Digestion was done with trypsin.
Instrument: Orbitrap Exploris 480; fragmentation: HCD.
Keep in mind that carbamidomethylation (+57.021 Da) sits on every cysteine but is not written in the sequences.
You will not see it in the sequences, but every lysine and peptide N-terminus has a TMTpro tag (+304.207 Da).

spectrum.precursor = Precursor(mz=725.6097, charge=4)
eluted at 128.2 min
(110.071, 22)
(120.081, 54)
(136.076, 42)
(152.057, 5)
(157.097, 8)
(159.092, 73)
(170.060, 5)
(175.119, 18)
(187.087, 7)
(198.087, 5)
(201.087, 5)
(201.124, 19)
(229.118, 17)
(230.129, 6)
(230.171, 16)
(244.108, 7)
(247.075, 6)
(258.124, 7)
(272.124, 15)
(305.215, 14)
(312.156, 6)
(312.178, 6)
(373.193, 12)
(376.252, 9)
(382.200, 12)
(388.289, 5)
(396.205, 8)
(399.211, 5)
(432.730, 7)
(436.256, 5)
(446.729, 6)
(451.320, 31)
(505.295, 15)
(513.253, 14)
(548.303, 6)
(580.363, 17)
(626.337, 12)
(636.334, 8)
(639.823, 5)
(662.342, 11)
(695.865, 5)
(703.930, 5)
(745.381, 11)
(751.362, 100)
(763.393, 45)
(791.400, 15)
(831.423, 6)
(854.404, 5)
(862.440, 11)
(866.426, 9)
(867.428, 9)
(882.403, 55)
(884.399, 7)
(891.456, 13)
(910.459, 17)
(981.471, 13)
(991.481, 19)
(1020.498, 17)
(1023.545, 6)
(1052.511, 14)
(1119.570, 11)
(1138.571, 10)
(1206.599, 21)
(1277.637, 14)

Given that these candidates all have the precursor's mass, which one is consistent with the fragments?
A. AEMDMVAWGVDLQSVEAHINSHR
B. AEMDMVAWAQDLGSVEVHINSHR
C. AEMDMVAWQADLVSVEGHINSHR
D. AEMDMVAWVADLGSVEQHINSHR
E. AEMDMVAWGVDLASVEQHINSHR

AEMDMVAWGVDLASVEQHINSHR, candidate E. The counts of b and y ions that match are 17 for A, 15 for B, 15 for C, 19 for D and 21 for E.

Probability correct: 99%
Fragment matches: {"b4": 751.362, "immonium W": 159.092, "b5": 882.403, "y6": 763.393, "immonium H": 110.071, "y10": 1206.599, "int(DL-CO)": 201.124, "y1": 175.119, "y8": 1020.498, "int(DL)": 229.118, "int(GVD)": 272.124, "b2": 505.295, "y4": 513.253, "b7": 1052.511, "tag ion": 305.215, "y11": 1277.637, "y7": 891.456, "b6": 981.471, "y6-H2O(2+)": 373.193, "y6(2+)": 382.200, "y5": 626.337, "y6-H2O": 745.381, "y9": 1119.570, "b1": 376.252, "b3": 636.334, "int(GV)": 157.097, "int(WG)": 244.108, "int(AW)": 258.124, "int(MD)": 247.075, "y2": 312.178, "y15(2+)": 831.423, "int(AW-CO)": 230.129, "y12(2+)": 695.865, "a5": 854.404, "y3": 399.211}